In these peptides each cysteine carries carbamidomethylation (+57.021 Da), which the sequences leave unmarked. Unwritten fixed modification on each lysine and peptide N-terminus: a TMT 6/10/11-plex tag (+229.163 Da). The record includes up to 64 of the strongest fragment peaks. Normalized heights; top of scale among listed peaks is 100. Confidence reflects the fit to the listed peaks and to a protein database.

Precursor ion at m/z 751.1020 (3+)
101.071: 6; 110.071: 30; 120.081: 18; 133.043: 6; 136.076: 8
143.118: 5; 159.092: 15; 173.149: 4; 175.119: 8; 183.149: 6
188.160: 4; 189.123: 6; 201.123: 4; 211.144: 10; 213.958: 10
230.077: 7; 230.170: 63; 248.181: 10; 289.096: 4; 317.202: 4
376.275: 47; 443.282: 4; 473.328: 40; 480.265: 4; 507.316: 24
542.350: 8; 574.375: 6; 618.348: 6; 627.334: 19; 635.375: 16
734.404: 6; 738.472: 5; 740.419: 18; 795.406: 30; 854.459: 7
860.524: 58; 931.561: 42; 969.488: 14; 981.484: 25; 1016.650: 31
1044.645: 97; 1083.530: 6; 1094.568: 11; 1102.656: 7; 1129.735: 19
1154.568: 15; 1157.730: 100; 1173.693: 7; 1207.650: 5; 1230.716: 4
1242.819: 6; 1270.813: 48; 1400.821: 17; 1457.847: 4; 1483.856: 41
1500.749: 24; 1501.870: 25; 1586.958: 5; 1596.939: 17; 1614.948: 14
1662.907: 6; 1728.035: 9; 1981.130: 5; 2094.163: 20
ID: SAKDALLLWCQMK (0.99)
Modifications: only the fixed ones | Elemental formula: C93[13C]12H174N21[15N]3O25S2 | Calculated monoisotopic mass: 2250.2837 Da | Precursor error: +0.2 ppm | Matched intensity: 58% | Bonds covered: 10 of 12 | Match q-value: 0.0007 | Measured neutral mass: 2250.284 Da | Residues whose order the peaks leave open: A2-D4
Annotation: y1 = 376.275; y2 = 507.316; y3 = 635.375; y4 = 795.406; y5 = 981.484; y6 = 1094.568; y7 = 1207.650; b1 = 317.202; b4 = 860.524; b5 = 931.561; b6 = 1044.645; b7 = 1157.730; b8 = 1270.813; y3-17 = 618.348; a6 = 1016.650; a7 = 1129.735; a8 = 1242.819; CQ internal = 289.096; immonium Q = 101.071; immonium C(cam) = 133.043; immonium W = 159.092; tag ion = 230.170

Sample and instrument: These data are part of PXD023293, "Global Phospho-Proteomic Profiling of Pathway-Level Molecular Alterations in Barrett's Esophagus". Sample source (organism): Homo sapiens. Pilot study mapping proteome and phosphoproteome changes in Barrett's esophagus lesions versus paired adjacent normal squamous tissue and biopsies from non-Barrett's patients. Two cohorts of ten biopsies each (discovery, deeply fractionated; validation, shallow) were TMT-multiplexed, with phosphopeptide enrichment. Sample details: material: esophageal biopsy; multiplexed: Barrett's esophagus, paired adjacent normal and non-Barrett's control biopsies. The proteins were cleaved with trypsin. The mass spectrometer was Q Exactive HF-X. Fragment peaks have been charge-reduced to 1+ wherever their charge could be determined.